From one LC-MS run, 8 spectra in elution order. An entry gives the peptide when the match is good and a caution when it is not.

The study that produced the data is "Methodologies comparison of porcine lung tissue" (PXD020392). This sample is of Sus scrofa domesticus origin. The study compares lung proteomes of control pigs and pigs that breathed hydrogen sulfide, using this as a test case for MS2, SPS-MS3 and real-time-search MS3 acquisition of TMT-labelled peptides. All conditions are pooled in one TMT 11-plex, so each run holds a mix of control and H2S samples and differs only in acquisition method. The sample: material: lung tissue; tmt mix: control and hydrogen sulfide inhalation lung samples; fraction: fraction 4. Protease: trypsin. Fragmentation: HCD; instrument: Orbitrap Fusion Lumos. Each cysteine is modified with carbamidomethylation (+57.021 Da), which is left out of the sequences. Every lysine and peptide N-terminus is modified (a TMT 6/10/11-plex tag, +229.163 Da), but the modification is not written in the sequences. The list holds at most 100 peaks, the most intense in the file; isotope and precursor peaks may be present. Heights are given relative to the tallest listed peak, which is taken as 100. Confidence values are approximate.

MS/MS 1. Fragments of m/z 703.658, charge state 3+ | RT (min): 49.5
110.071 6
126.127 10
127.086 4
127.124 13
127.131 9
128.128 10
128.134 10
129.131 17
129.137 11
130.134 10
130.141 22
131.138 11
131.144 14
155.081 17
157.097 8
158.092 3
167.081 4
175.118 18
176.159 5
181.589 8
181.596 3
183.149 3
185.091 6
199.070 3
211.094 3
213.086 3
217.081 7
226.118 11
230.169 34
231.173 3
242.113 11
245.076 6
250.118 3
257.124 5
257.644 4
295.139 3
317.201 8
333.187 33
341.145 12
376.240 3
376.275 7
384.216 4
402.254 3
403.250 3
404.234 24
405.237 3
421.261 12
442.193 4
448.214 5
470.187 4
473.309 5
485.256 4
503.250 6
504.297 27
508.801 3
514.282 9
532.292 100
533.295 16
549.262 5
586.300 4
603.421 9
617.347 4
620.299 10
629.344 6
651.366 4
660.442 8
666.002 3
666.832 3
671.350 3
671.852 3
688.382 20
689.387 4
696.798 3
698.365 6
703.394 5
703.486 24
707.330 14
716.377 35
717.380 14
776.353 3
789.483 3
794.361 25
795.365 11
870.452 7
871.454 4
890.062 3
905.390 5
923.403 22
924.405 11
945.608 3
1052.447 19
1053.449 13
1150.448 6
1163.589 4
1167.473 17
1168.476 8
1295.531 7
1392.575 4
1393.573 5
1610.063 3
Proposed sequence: SSQPSPGAN[+0.9840]EESSATDSAR at M+1 (good)
Peaks accounted for:
532.29: b3
716.38: b5
230.17: intact tag
333.19: y3
504.30: a3
794.36: y8
404.23: b2
923.40: y9
130.14: tag reporter
688.38: a5
1052.45: y10
175.12: y1
129.13: tag reporter
1167.47: y11
155.08: internal PG
533.30: b3 M+1
717.38: b5 M+1
707.33: y7
131.14: tag reporter
127.12: tag reporter
1053.45: y10 M+1
341.15: internal PGAN[+0.9840]
129.14: tag reporter
131.14: tag reporter
924.41: y9 M+1
242.11: internal SPG
795.37: y8 M+1
226.12: internal QP
128.13: tag reporter
130.13: tag reporter
128.13: tag reporter
126.13: tag reporter
620.30: y6
127.13: tag reporter
514.28: b3-18
1168.48: y11 M+1
317.20: b1
157.10: internal PS-28
1295.53: y13
217.08: internal ES
870.45: b7
698.37: b5-18
629.34: b4
245.08: internal N[+0.9840]E
1150.45: y11-17
185.09: internal PS
549.26: y5
905.39: y9-18
1393.57: y14 M+1
448.21: y4
470.19: internal PGAN[+0.9840]E
871.45: b7 M+1
1392.58: y14
127.09: internal PG-28
167.08: internal PS-18
689.39: a5 M+1
776.35: y8-18
158.09: y1-17
696.80: y14^2
376.24: a2
199.07: internal ES-18
231.17: intact tag M+1
405.24: b2 M+1

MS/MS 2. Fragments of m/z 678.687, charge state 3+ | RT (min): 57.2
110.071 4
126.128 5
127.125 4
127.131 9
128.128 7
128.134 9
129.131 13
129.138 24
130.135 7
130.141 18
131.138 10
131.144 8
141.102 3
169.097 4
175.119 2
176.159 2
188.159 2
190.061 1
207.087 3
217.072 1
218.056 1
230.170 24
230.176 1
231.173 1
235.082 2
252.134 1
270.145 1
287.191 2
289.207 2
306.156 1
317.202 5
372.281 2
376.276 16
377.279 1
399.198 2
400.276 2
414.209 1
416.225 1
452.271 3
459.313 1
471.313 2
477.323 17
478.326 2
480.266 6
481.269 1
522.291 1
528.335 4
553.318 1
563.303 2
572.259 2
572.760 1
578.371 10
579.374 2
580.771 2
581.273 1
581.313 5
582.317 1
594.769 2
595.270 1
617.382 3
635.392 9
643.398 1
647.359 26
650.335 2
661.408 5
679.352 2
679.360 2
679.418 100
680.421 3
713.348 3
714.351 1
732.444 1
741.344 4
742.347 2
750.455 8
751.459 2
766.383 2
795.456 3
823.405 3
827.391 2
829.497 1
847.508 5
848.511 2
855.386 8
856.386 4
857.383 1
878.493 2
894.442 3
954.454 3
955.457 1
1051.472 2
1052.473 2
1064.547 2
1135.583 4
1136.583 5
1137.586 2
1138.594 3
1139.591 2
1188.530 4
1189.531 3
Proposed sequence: no peptide assigned

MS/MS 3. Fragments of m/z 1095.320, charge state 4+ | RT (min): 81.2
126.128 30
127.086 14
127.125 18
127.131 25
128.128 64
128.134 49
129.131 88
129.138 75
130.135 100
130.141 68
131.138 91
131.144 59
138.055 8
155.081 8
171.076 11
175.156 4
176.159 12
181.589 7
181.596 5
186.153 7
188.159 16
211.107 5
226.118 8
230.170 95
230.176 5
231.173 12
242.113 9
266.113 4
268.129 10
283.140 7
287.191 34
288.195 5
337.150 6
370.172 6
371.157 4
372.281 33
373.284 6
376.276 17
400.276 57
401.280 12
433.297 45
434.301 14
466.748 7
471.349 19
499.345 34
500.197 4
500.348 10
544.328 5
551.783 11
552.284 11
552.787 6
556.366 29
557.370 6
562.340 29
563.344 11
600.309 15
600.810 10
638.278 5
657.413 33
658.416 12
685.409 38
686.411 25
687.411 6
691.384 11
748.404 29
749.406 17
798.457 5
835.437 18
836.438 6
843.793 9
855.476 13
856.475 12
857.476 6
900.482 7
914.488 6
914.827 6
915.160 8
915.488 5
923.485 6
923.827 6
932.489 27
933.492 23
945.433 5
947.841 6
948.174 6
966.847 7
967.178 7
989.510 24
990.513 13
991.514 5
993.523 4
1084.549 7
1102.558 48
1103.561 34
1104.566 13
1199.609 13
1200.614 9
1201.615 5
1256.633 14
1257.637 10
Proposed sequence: GLVGEP[+15.9949]GP[+15.9949]AGSKGESGNKGEP[+15.9949]GAAGPQGPP[+15.9949]GPSGEEGK (tentative); alternatively GLVGEP[+15.9949]GPAGSKGESGNKGEP[+15.9949]GAAGP[+15.9949]QGPP[+15.9949]GPSGEEGK (speculative)
Peaks accounted for under the best match:
130.14: tag reporter
230.17: intact tag
131.14: tag reporter
129.13: tag reporter
129.14: tag reporter
130.14: tag reporter
128.13: tag reporter
131.14: tag reporter
400.28: b2
128.13: tag reporter
1102.56: y9
433.30: y2
685.41: b5
499.35: b3
287.19: b1
1103.56: y9 M+1
372.28: a2
657.41: a5
126.13: tag reporter
556.37: b4
748.40: y5
562.34: y3
932.49: y7
686.41: b5 M+1
127.13: tag reporter
989.51: y8
933.49: y7 M+1
471.35: a3
835.44: y6
127.13: tag reporter
749.41: y5 M+1
376.28: y1
600.31: y10^2
127.09: internal GP-28
1256.63: y11
434.30: y2 M+1
1104.57: y9 M+2
990.51: y8 M+1
1199.61: y10
855.48: b7
658.42: a5 M+1
401.28: b2 M+1
856.48: b7 M+1
231.17: intact tag M+1
552.28: y9^2 M+1
171.08: internal P[+15.9949]G
563.34: y3 M+1
551.78: y9^2
691.38: y4
600.81: y10^2 M+1
268.13: internal GPP[+15.9949]
1257.64: y11 M+1
500.35: b3 M+1
242.11: internal GP[+15.9949]A
1200.61: y10 M+1
155.08: internal GP
226.12: internal PQ
283.14: internal GPQ
1084.55: y9-18
466.75: y7^2
687.41: b5 M+2
557.37: b4 M+1
373.28: a2 M+1
552.79: y9^2 M+2
836.44: y6 M+1
370.17: internal P[+15.9949]GAAG
857.48: b7 M+2
288.20: b1 M+1
798.46: b6
991.51: y8 M+2
211.11: internal PP[+15.9949]
1201.62: y10 M+2
544.33: y3-18
500.20: internal PSGEE
371.16: internal EP[+15.9949]GA

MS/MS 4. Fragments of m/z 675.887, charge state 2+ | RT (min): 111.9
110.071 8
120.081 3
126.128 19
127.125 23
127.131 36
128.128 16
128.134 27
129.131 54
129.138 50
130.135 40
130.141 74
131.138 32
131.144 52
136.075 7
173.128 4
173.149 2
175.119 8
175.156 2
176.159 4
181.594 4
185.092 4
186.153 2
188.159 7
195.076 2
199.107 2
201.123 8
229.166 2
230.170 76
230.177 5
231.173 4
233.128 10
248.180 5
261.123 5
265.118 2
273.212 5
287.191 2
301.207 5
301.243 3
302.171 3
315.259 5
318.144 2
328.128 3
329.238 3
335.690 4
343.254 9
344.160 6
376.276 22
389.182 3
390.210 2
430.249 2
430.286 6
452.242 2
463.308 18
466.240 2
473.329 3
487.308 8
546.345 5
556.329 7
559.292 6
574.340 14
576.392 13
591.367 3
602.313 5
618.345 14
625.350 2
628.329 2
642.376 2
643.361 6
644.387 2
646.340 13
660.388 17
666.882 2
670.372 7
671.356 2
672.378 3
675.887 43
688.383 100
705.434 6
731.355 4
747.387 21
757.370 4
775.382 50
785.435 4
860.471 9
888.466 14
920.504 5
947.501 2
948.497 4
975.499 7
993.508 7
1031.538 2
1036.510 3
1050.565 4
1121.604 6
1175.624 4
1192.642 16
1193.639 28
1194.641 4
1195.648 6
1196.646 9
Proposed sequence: ADFT[-18.0106]EISK (tentative); alternatively AD[-18.0106]FTEISK (tentative)
Peaks accounted for under the best match:
230.17: intact tag
130.14: tag reporter
129.13: tag reporter
131.14: tag reporter
775.38: b5
129.14: tag reporter
675.89: precursor^2
130.14: tag reporter
127.13: tag reporter
131.14: tag reporter
128.13: tag reporter
127.13: tag reporter
376.28: y1
747.39: a5
126.13: tag reporter
463.31: y2
128.13: tag reporter
888.47: b6
618.35: a4
646.34: b4
576.39: y3
860.47: a6
975.50: b7
705.43: y4
301.21: b1
273.21: a1
757.37: b5-18
1050.57: y7
231.17: intact tag M+1
120.08: imm. F
947.50: a7
628.33: b4-18
666.88: precursor-18^2

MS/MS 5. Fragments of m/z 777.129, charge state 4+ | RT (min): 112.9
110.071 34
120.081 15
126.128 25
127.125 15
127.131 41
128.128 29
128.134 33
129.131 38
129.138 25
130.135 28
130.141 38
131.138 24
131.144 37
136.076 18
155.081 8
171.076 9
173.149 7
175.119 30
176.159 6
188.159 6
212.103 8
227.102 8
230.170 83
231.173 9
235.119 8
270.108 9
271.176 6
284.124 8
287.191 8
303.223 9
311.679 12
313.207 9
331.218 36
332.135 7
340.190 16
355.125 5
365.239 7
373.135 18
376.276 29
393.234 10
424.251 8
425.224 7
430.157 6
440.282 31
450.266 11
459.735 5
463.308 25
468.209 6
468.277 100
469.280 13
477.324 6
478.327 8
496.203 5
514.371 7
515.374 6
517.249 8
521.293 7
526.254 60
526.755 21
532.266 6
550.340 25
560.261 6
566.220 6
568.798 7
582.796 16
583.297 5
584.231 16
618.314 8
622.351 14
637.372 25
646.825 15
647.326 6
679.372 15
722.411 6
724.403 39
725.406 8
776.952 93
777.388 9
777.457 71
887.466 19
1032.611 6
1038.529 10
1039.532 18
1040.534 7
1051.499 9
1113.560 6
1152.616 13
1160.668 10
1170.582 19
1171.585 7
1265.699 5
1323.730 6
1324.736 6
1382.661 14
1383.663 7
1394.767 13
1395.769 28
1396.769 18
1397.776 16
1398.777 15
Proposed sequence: THPGGP[+15.9949]GSDLAGFFHPDGPEYSSSSK (fair)
Peaks accounted for:
468.28: b2
230.17: intact tag
526.25: b9^2
127.13: tag reporter
724.40: y5
130.14: tag reporter
129.13: tag reporter
131.14: tag reporter
331.22: b1
110.07: imm. H
128.13: tag reporter
440.28: a2
128.13: tag reporter
376.28: y1
130.14: tag reporter
129.14: tag reporter
463.31: y2
550.34: y3
637.37: y4
126.13: tag reporter
131.14: tag reporter
526.76: b9^2 M+1
1170.58: y9
887.47: y6
373.14: internal P[+15.9949]GSD
136.08: imm. Y
340.19: b5^2
582.80: b10^2
679.37: b5
120.08: imm. F
127.13: tag reporter
646.83: b12^2
1382.66: y11
622.35: b4
469.28: b2 M+1
311.68: b4^2
450.27: b2-18
231.17: intact tag M+1
270.11: internal PDG
1051.50: b9
303.22: a1
171.08: internal GP[+15.9949]
725.41: y5 M+1
155.08: internal PG
618.31: b11^2
227.10: internal PE
235.12: internal HP
517.25: b9-18^2
284.12: internal GPE
212.10: internal PGG
1383.66: y11 M+1
1171.59: y9 M+1
425.22: b7^2
1113.56: y8
647.33: b12^2 M+1
583.30: b10^2 M+1
496.20: internal PDGPE
459.74: b8-18^2

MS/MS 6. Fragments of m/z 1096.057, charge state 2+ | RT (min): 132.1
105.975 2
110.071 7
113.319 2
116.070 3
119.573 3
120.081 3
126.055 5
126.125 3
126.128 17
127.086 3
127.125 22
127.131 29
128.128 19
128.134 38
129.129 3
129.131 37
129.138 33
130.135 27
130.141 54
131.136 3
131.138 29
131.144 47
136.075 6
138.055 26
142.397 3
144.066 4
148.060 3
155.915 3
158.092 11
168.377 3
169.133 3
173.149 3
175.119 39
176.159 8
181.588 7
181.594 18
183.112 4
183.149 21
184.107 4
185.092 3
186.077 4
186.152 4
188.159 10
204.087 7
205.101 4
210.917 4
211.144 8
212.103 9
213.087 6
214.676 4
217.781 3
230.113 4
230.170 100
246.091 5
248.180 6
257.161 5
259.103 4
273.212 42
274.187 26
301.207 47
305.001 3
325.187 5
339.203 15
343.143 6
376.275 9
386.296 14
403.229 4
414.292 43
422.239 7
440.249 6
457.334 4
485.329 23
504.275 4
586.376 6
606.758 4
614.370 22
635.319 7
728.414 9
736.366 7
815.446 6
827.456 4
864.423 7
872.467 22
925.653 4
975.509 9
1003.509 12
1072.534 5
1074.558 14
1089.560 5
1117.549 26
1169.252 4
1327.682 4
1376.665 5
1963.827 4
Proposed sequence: ALAENSGMNPIQTMTEVR (firm)
Peaks accounted for:
230.17: intact tag
130.14: tag reporter
131.14: tag reporter
301.21: b1
414.29: b2
273.21: a1
175.12: y1
128.13: tag reporter
129.13: tag reporter
129.14: tag reporter
127.13: tag reporter
131.14: tag reporter
130.14: tag reporter
1117.55: b9
274.19: y2
485.33: b3
127.13: tag reporter
614.37: b4
872.47: b7
183.15: internal PI-28
128.13: tag reporter
126.13: tag reporter
339.20: internal PIQ
1074.56: y9
386.30: a2
1003.51: b8
158.09: y1-17
212.10: internal NP
728.41: b5
975.51: a8
211.14: internal PI
736.37: y6
864.42: y7
635.32: y5
586.38: a4
343.14: internal MNP
815.45: b6
440.25: internal PIQT
1089.56: a9
246.09: internal MN
257.16: y2-17
1376.67: y12
325.19: internal NPI
259.10: internal NSG
457.33: a3
184.11: internal NP-28
504.28: y4
403.23: y3
1327.68: b11
230.11: internal QT
126.13: tag reporter
129.13: tag reporter
131.14: tag reporter

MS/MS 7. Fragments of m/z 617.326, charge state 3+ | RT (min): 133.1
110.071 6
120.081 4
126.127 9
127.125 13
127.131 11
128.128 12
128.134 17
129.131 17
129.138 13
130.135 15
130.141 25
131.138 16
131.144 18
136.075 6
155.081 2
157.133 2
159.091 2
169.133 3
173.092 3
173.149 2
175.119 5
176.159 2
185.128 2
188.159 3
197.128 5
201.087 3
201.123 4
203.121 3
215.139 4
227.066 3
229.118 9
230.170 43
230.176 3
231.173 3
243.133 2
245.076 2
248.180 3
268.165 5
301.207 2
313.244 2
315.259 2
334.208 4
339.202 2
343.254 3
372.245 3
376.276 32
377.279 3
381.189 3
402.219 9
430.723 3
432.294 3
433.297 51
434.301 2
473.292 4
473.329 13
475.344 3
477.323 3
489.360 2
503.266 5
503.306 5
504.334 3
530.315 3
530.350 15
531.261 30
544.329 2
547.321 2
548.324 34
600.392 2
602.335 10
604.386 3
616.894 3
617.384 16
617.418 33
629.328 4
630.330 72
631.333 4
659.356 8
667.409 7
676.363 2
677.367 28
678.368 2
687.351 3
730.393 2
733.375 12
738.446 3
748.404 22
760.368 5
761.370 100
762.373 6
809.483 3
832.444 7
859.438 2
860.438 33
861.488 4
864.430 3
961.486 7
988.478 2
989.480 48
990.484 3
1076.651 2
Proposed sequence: GDEVMVELAEN[+0.9840]GK (firm)
Peaks accounted for:
761.37: b5
630.33: b4
433.30: y2
989.48: b7
230.17: intact tag
548.32: y3
860.44: b6
376.28: y1
531.26: b3
677.37: y4
130.14: tag reporter
748.40: y5
131.14: tag reporter
129.13: tag reporter
128.13: tag reporter
131.14: tag reporter
130.14: tag reporter
127.13: tag reporter
129.14: tag reporter
128.13: tag reporter
733.38: a5
127.13: tag reporter
602.34: a4
126.13: tag reporter
229.12: internal EV
402.22: b2
659.36: y4-18
961.49: a7
832.44: a6
762.37: b5 M+1
503.27: a3
201.12: internal EV-28
861.49: y6
631.33: b4 M+1
215.14: internal EL-28
173.09: internal AE-28
231.17: intact tag M+1
377.28: y1 M+1
201.09: internal AE
227.07: internal DE-18
530.32: y3-18
990.48: b7 M+1
185.13: internal LA
157.13: internal LA-28
434.30: y2 M+1
730.39: y5-18
243.13: internal EL
678.37: y4 M+1
245.08: internal DE

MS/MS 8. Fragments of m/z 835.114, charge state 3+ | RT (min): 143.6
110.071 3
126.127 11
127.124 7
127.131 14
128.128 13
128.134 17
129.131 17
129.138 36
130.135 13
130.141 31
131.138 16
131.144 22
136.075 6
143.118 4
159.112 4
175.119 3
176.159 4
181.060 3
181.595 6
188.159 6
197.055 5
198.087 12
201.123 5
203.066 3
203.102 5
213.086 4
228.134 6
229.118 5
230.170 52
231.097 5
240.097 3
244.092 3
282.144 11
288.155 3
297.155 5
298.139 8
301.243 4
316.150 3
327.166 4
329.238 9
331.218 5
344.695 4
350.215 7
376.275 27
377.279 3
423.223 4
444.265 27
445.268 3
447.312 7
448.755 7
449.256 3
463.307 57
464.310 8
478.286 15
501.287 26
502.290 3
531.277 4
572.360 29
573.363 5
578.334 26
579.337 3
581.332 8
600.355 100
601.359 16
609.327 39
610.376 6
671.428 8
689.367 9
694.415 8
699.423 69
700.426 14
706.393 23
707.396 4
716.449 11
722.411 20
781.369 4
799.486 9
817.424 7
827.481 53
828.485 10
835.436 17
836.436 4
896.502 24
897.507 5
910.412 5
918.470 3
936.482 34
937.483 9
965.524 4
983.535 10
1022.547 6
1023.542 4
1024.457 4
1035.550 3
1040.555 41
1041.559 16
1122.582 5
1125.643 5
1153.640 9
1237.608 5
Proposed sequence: VDGVVQS[-18.0106]SGILDSVTEQDSK (good)
Peaks accounted for:
600.36: b4
699.42: b5
463.31: y2
827.48: b6
230.17: intact tag
1040.56: b9
129.14: tag reporter
936.48: y6
130.14: tag reporter
572.36: a4
376.28: y1
444.27: b2
501.29: b3
578.33: y3
896.50: b7
706.39: y4
131.14: tag reporter
129.13: tag reporter
128.13: tag reporter
131.14: tag reporter
1041.56: b9 M+1
601.36: b4 M+1
127.13: tag reporter
700.43: b5 M+1
128.13: tag reporter
130.14: tag reporter
198.09: internal QS[-18.0106]
126.13: tag reporter
828.49: b6 M+1
983.54: b8
937.48: y6 M+1
689.37: y4-17
329.24: b1
1153.64: b10
799.49: a6
298.14: internal LDS-18
671.43: a5
464.31: y2 M+1
817.42: y5-18
127.12: tag reporter
228.13: internal VQ
1022.55: b9-18
897.51: b7 M+1
229.12: internal LD
297.16: internal VQS[-18.0106]
203.10: internal TE-28
573.36: a4 M+1
1122.58: y8
1237.61: y9
1125.64: a10
201.12: internal VT
231.10: internal TE
707.40: y4 M+1
301.24: a1
213.09: internal TE-18
965.52: b8-18
327.17: internal S[-18.0106]SGI
1023.54: b9-18 M+1
344.70: y4-18^2
1035.55: y7
502.29: b3 M+1
445.27: b2 M+1
316.15: internal LDS
203.07: internal DS
377.28: y1 M+1
579.34: y3 M+1
244.09: internal QD
918.47: y6-18
288.16: internal SVT